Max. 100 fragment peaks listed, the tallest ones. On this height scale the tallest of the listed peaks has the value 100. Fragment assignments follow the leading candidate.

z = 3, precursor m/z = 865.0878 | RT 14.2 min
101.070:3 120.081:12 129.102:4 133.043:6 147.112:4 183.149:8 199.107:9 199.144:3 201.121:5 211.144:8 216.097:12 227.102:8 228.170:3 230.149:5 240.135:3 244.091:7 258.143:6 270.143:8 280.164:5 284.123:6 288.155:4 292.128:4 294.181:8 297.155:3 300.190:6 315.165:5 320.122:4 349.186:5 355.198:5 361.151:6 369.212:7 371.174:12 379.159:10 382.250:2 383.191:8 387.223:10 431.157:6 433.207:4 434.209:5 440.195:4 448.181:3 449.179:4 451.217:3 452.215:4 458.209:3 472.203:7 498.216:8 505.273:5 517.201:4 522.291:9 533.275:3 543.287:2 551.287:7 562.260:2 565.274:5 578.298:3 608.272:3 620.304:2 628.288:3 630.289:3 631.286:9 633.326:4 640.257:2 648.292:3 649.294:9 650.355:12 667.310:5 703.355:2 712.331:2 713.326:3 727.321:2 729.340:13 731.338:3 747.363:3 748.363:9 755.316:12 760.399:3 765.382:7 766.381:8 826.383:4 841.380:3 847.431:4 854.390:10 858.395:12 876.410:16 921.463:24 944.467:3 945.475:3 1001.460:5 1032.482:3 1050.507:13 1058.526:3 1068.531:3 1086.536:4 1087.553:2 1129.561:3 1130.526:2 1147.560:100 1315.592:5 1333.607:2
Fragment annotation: 147.112 y1, 294.181 y2, 522.291 y4, 650.355 y5, 765.382 y6, 383.191 y6++, 921.463 y8, 1050.507 y9, 1147.560 y10, 258.143 b2, 729.340 b6, 876.410 b7, 1086.536 b9, 1333.607 b11, 667.310 b11++, 129.102 y1-H2O, 633.326 y5-NH3, 747.363 y6-H2O, 1129.561 y10-H2O, 1130.526 y10-NH3, 565.274 y10-H2O++, 240.135 b2-H2O, 858.395 b7-H2O, 1068.531 b9-H2O, 1315.592 b11-H2O, 230.149 a2, 183.149 int PL-CO, 199.107 int PE-CO, 201.121 int SL, 211.144 int PL, 216.097 int NE-CO, 227.102 int PE, 244.091 int NE, 284.123 int PEG, 361.151 int LC(+57.02)S, 371.174 int PLC(+57.02), 472.203 int DINE, 498.216 int PEGVD, 101.070 imm(Q), 120.081 imm(F), 133.043 imm(C(cam))
Candidate sequences:
- EKDINEFPLC(+57.02)SLPEGVDQEVFK, 99%
Mods: carbamidomethylation on C10; Formula: C115H177N27O39S; Monoisotopic mass: 2592.2418 Da; Bond coverage: 13 of 21; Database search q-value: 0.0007; Observed mass: 2592.242 Da; Order not shown by the fragments: E1-K2, D3-E6, P8-L9, C10-S11, G15-V16, E19-V20

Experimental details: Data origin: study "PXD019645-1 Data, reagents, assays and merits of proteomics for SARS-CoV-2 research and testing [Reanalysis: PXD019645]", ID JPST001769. The sample was digested using trypsin. MS used: Orbitrap Fusion Lumos.